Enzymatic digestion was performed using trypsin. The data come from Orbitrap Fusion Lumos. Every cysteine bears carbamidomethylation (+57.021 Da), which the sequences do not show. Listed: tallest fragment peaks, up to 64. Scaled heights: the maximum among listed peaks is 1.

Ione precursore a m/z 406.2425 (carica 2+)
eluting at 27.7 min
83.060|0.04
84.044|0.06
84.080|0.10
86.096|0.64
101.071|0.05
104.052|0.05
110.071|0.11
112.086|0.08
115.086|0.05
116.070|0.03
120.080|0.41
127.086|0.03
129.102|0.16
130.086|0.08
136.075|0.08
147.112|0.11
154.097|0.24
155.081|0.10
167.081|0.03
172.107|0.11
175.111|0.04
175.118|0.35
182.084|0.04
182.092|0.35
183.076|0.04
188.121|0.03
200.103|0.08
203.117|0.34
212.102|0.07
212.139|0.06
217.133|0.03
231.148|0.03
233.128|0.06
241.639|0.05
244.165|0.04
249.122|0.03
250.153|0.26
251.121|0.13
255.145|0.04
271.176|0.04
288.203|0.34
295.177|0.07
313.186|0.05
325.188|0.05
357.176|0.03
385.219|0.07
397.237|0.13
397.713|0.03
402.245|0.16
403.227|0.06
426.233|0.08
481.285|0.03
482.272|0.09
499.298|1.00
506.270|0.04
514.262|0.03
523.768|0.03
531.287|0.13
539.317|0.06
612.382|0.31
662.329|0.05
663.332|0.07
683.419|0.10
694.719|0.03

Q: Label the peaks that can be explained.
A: 175.118 y1 +R | 288.203 y2 +L | 402.245 y3 +N | 499.298 y4 +P | 250.153 y4^2 | 612.382 y5 +L | 683.419 y6 +A | 200.103 b2 +QA | 313.186 b3 +L | 271.176 y2-17 | 385.219 y3-17 | 481.285 y4-18 | 482.272 y4-17 | 241.639 y4-17^2 | 182.092 b2-18 | 183.076 b2-17 | 295.177 b3-18 | 506.270 b5-18 | 101.071 a1 | 172.107 a2 | 397.237 parent-18^2 | 212.102 int. PN | 325.188 int. LPN | 84.044 Q-17 immonium | 86.096 L/I immonium | 112.086 R-17 immonium

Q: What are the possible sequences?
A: QALPNLR (99%)

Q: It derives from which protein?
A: tRNA(Ile)-lysidine synthase (tilS, A0A2D3LAA0), residues 260 to 266.

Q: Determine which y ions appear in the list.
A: y1, y2, y3, y4, y5 and y6.

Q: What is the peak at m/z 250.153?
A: The ion observed at m/z 250.153 is y4^2. It represents the last 4 residues (PNLR), charge 2+.